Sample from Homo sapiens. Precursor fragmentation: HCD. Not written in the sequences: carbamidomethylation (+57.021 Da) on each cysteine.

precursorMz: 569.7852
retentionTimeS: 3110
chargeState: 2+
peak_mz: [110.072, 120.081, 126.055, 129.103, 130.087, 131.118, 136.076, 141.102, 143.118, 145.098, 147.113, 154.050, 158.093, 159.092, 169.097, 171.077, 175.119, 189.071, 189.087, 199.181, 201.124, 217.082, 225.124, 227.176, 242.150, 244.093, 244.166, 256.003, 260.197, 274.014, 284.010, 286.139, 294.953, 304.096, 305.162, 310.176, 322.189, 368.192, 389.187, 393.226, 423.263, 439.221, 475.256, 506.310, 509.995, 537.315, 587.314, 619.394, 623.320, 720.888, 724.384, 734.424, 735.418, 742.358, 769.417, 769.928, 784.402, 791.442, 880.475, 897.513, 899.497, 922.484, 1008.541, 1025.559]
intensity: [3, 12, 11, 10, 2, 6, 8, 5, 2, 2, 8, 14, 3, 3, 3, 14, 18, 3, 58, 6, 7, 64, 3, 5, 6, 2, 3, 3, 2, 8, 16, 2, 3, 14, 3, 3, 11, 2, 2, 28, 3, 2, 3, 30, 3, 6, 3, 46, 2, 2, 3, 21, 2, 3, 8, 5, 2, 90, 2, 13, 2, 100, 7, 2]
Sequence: SEMGDLLAFR
ID confidence: 0.99
Modifications: none; Chemical formula: C49H79N13O16S; Calculated mass: 1137.5488 Da; Intensity explained: 70%; Backbone bonds with an ion: 8 of 9; Taxon: Homo sapiens; Precursor neutral mass: 1137.556 Da
Annotation:
mz,ion
922.484,y8
791.442,y7
217.082,b2
189.087,a2
619.394,y5
506.310,y4
393.226,y3
734.424,y6
175.119,y1
304.096,int(MGD)
120.081,Imm-F
322.189,y2
199.181,int(LL-CO)
227.176,int(LL)
305.162,y2-NH3
189.071,int(MG)
158.093,y1-NH3
286.139,int(GDL)